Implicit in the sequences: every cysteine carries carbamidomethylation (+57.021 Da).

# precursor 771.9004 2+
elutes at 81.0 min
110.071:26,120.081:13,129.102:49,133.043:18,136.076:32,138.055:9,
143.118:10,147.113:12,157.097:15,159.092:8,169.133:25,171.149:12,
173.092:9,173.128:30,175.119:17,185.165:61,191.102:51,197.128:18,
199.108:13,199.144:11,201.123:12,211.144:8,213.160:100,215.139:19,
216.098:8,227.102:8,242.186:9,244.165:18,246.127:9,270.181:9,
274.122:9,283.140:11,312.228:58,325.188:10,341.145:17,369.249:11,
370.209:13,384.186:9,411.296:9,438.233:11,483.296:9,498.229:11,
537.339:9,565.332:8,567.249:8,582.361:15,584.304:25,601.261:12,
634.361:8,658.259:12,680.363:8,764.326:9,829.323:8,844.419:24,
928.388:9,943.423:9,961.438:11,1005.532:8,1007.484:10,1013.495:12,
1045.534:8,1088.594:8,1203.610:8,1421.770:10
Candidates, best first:
1. VIVVGNPANTNCLTA [fairly high, 85%]
Mods: only the fixed ones | Molecular formula: C65H111N19O22S | Error: -0.6 ppm | Share of listed intensity explained: 39% | Bond coverage: 5 of 14 | Protein match: Malate dehydrogenase, cytoplasmic (MDH1, Q3T145) | Position in protein: 126-140 | Peptide ends: one end was not made by the enzyme | Residues whose order the peaks leave open: V1-I2, G5-N6, P7-L13, T14-A15
Peak identities:
110.071:26 = ?,120.081:13 = ?,129.102:49 = ?,133.043:18 = imm. C(cam),136.076:32 = ?,138.055:9 = ?,
143.118:10 = ?,147.113:12 = ?,157.097:15 = ?,159.092:8 = ?,169.133:25 = ?,171.149:12 = ?,
173.092:9 = y2-H2O,173.128:30 = ?,175.119:17 = ?,185.165:61 = a2,191.102:51 = y2,197.128:18 = ?,
199.108:13 = ?,199.144:11 = ?,201.123:12 = ?,211.144:8 = ?,213.160:100 = b2,215.139:19 = ?,
216.098:8 = ?,227.102:8 = ?,242.186:9 = ?,244.165:18 = ?,246.127:9 = ?,270.181:9 = ?,
274.122:9 = ?,283.140:11 = NPA internal,312.228:58 = b3,325.188:10 = ?,341.145:17 = ?,369.249:11 = IVVG internal,
370.209:13 = VVGN internal,384.186:9 = PANT internal,411.296:9 = b4,438.233:11 = ?,483.296:9 = ?,498.229:11 = PANTN internal,
537.339:9 = ?,565.332:8 = b6-NH3,567.249:8 = ?,582.361:15 = b6,584.304:25 = ?,601.261:12 = ?,
634.361:8 = ?,658.259:12 = PANTNC internal,680.363:8 = ?,764.326:9 = ?,829.323:8 = ?,844.419:24 = ?,
928.388:9 = ?,943.423:9 = y9-H2O,961.438:11 = y9,1005.532:8 = ?,1007.484:10 = ?,1013.495:12 = ?,
1045.534:8 = ?,1088.594:8 = ?,1203.610:8 = ?,1421.770:10 = ?

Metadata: organism=Bos taurus. Sample details: material: rod outer segment membranes. Digestion of the proteins employed trypsin. These are HCD spectra acquired on Orbitrap Exploris 480.